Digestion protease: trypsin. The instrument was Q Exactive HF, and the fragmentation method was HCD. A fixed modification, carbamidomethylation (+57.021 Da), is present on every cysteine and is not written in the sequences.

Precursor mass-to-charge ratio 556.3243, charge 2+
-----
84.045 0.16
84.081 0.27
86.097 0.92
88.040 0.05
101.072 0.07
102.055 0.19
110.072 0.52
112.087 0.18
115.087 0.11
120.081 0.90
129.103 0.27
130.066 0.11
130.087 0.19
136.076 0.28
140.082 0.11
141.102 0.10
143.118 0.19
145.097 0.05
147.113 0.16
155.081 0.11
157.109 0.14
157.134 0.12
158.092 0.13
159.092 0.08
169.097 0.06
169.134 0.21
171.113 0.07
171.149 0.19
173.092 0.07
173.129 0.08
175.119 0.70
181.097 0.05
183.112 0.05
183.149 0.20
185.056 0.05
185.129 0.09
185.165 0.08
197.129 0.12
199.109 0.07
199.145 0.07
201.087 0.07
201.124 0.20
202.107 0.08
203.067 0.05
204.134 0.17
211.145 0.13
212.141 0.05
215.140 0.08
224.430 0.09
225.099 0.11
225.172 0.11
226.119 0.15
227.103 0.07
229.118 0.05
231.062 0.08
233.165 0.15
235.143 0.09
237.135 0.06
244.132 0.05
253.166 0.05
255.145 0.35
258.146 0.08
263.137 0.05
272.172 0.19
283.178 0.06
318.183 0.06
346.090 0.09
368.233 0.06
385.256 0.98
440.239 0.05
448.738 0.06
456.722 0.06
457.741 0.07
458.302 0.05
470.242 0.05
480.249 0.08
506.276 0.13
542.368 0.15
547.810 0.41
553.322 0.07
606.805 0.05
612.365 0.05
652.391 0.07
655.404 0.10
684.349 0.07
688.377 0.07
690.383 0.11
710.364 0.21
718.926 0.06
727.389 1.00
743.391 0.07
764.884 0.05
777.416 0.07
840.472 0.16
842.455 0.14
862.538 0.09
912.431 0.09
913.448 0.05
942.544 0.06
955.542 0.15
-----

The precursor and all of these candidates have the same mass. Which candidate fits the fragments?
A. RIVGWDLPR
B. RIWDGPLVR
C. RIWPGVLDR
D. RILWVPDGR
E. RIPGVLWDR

Option A: RIVGWDLPR.

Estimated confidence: secure, 99%
Annotated peaks:
175.119  y1
272.172  y2
385.256  y3
743.391  y6
842.455  y7
955.542  y8
612.365  b5
727.389  b6
840.472  b7
157.109  y1-H2O
158.092  y1-NH3
255.145  y2-NH3
368.233  y3-NH3
253.166  b2-NH3
710.364  b6-NH3
547.810  precursor-NH3(2+)
86.097  imm L/I
88.040  imm D
112.087  imm R-NH3
159.092  imm W